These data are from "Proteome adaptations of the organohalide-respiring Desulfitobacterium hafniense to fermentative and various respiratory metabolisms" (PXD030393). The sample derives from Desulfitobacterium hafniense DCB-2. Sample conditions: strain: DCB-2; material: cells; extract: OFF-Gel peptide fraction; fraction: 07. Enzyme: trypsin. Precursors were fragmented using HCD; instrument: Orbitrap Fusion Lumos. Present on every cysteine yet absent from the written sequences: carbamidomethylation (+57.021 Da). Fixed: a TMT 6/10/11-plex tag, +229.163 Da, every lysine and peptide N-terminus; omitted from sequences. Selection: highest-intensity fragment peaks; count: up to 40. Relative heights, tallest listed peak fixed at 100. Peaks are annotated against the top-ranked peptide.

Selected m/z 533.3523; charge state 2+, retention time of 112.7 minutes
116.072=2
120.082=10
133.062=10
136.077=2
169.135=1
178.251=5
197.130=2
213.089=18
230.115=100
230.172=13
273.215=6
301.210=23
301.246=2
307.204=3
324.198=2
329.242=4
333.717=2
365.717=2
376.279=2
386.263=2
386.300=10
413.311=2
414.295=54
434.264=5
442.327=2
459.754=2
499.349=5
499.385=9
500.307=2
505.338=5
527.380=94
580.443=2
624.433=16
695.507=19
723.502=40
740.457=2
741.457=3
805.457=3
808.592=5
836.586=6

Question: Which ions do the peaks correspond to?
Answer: 133.06 is y1 +N; 230.12 is y2 +P; 301.21 is b1 +A; 414.30 is b2 +L; 527.38 is b3 +L; 624.43 is b4 +P; 723.50 is b5 +V; 836.59 is b6 +I; 213.09 is y2-NH3; 273.22 is a1; 386.30 is a2; 499.39 is a3; 695.51 is a5; 808.59 is a6; 169.14 is int PV-CO; 197.13 is int PV; 230.17 is tag ion

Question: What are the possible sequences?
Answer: ALLPVIPN
Confidence: 0.99